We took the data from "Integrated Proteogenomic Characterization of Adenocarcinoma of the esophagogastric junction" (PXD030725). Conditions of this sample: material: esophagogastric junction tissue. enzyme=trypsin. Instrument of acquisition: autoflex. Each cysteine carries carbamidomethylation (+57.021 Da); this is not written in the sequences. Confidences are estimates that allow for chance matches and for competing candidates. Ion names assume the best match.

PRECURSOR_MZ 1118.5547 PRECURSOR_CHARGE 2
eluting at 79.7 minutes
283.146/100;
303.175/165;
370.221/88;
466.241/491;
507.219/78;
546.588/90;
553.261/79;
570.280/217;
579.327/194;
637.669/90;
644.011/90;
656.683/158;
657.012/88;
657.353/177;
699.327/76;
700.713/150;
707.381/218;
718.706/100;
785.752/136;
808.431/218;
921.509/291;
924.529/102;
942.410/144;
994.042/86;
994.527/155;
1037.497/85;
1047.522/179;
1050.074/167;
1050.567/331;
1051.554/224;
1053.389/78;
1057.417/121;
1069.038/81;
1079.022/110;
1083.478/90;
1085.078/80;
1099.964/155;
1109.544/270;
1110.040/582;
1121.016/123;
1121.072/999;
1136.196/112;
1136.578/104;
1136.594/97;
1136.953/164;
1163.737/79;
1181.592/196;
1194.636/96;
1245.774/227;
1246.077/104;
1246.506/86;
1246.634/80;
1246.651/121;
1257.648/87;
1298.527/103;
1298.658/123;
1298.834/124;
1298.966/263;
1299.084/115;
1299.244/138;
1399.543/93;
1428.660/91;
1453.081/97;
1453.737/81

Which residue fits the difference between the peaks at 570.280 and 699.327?
Gap of 129.047 observed, consistent with residue mass 129.043 for glutamate (E).

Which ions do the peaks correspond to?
[(303.175, "y2 +QR"), (466.241, "y3 +Y"), (579.327, "y4 +I"), (707.381, "y5 +Q"), (808.431, "y6 +T"), (921.509, "y7 +L"), (1050.567, "y8 +E"), (1181.592, "y9 +M"), (570.280, "b5"), (699.327, "b6 +E"), (942.410, "b8 +EN"), (1428.660, "b12"), (553.261, "b5-NH3"), (1037.497, "b9-H2O"), (1298.527, "b11-NH3"), (1109.544, "precursor-H2O++"), (1110.040, "precursor-NH3++")]

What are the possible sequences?
QAQELEENLMELTQIYQR (secure, 99%)

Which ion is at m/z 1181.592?
Identity of m/z 1181.592: y9 - the last 9 residues (MELTQIYQR), charge 1+.

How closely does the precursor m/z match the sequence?
Taking 1118.5494 as the calculated m/z, the error equals +4.8 ppm.

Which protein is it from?
Apolipoprotein L3 (APOL3, O95236), residues 378 to 395.

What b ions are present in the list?
b5, b6, b8 and b12.